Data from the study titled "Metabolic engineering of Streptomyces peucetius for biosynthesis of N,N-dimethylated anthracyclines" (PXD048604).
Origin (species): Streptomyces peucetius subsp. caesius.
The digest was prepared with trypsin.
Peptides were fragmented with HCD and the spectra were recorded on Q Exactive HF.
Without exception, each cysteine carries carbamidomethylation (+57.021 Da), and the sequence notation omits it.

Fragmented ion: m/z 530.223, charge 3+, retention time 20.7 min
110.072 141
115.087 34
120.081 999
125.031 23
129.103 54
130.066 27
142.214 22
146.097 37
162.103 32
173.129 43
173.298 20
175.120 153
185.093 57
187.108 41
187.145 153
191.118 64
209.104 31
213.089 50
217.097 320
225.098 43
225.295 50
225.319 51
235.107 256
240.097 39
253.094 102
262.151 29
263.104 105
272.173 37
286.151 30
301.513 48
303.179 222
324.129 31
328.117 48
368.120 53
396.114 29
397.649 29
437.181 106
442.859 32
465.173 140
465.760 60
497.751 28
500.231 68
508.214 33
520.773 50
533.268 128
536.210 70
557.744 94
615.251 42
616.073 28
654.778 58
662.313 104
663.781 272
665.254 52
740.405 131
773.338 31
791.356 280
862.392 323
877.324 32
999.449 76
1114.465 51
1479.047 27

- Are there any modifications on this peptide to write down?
  No modifications to list.

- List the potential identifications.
  - FDPDDHAEETEQR - high

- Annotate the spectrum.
  110.072: immonium H | 120.081: immonium F | 175.120: y1 | 185.093: int(DP-CO) | 209.104: int(HA) | 213.089: int(DP) | 225.098: int(DH-CO) | 235.107: a2 | 253.094: int(DH) | 263.104: b2 | 286.151: y2-NH3 | 303.179: y2 | 324.129: int(DHA) | 328.117: int(DPD) | 368.120: int(DDH) | 442.859: y11+++ | 465.173: int(PDDH) | 500.231: y8++ | 533.268: y4 | 536.210: int(PDDHA) | 557.744: y9++ | 615.251: y10++ | 654.778: y11-H2O++ | 662.313: y5 | 663.781: y11++ | 665.254: int(PDDHAE) | 773.338: y6-H2O | 791.356: y6 | 862.392: y7 | 999.449: y8